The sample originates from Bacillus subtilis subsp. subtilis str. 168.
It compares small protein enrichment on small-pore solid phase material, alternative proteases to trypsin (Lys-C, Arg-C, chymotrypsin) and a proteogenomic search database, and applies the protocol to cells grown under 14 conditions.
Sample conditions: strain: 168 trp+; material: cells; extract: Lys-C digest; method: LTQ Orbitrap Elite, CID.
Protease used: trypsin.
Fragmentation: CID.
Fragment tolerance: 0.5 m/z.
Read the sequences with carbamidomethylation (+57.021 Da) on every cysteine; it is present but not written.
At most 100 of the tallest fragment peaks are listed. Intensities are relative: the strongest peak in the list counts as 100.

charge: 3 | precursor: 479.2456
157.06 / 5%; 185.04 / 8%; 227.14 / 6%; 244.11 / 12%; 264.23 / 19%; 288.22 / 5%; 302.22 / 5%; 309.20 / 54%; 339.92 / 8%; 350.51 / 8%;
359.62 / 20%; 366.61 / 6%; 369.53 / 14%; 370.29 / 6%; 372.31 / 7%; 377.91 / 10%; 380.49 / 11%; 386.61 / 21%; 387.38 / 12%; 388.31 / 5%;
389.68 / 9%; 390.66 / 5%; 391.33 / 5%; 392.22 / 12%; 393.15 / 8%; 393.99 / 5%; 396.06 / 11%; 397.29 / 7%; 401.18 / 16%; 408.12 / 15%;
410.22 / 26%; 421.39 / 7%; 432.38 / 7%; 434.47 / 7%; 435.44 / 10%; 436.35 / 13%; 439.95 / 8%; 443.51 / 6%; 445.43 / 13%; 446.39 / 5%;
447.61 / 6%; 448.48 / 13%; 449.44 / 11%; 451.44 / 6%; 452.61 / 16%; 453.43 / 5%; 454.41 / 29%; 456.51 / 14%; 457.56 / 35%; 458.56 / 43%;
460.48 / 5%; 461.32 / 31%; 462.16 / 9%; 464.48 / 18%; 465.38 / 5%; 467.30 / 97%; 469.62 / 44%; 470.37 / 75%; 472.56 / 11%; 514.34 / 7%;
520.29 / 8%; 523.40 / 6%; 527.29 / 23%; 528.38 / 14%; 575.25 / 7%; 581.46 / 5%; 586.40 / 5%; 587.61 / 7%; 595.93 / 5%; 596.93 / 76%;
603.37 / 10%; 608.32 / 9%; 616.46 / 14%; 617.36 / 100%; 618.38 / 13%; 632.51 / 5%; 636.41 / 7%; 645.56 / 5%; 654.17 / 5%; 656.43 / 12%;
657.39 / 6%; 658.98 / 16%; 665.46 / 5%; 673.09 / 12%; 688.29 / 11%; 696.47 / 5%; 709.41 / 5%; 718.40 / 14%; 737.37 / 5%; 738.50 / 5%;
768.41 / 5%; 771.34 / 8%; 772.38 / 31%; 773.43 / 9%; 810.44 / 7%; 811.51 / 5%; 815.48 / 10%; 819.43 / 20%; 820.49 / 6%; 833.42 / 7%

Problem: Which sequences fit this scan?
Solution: TTRLMDTPEFPK
How sure: firm

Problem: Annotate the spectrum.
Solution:
ion	m/z
b2-H2O	185.04
y2	244.11
y5(2+)	309.20
y6(2+) or b6(2+)	359.62
y3	391.33
b7(2+)	410.22
b8(2+)	458.56
y4	520.29
b10(2+)	596.93
b5	603.37
y5	617.36
y5 M+1	618.38
y6 or b6	718.40
b7	819.43
b7 M+1	820.49
y7	833.42

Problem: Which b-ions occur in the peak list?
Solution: b5, b7, b8 and b10.